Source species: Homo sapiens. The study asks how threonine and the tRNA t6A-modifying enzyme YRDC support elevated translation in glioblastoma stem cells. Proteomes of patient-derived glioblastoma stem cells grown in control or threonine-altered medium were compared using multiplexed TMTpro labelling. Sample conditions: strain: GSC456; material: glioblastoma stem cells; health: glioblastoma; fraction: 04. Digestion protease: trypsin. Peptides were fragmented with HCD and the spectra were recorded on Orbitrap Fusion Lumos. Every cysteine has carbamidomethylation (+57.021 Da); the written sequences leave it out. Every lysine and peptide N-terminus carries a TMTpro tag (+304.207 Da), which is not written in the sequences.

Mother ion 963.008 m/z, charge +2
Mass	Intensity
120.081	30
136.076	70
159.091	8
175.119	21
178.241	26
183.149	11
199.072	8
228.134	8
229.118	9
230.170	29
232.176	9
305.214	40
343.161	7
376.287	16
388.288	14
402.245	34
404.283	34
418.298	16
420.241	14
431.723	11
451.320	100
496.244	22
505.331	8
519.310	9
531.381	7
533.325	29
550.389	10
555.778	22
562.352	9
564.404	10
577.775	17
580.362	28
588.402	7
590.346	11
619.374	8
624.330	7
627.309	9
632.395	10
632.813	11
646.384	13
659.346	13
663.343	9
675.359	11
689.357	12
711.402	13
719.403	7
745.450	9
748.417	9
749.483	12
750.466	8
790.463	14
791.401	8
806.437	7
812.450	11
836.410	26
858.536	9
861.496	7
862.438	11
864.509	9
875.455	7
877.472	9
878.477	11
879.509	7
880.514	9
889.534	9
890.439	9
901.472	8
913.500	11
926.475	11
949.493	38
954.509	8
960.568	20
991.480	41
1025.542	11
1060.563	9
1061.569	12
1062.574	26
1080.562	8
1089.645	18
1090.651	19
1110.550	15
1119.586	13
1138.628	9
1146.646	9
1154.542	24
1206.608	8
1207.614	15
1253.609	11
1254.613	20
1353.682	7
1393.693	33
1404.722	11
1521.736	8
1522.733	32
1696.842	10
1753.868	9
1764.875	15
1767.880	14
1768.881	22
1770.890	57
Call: VEWSAFLEAADNLR
How sure: very strong, 99%
Molecular formula: C81[13C]7H134N20[15N]2O26; Calculated monoisotopic mass: 1924.0015 Da; Intensity explained: 18%; From protein: Multifunctional methyltransferase subunit TRM112-like protein (TRMT112, Q9UI30); Residues: 49-62; Protein's organism: Homo sapiens; Observed mass: 1924.001 Da
Interpreted peaks:
120.081	Imm-F
159.091	Imm-W
175.119	y1
305.214	whole tag
376.287	a1
402.245	y3
404.283	b1
505.331	a2
533.325	b2
659.346	y6
719.403	b3
806.437	b4
877.472	b5
901.472	y8
1119.586	y10
1206.608	y11
1521.736	y13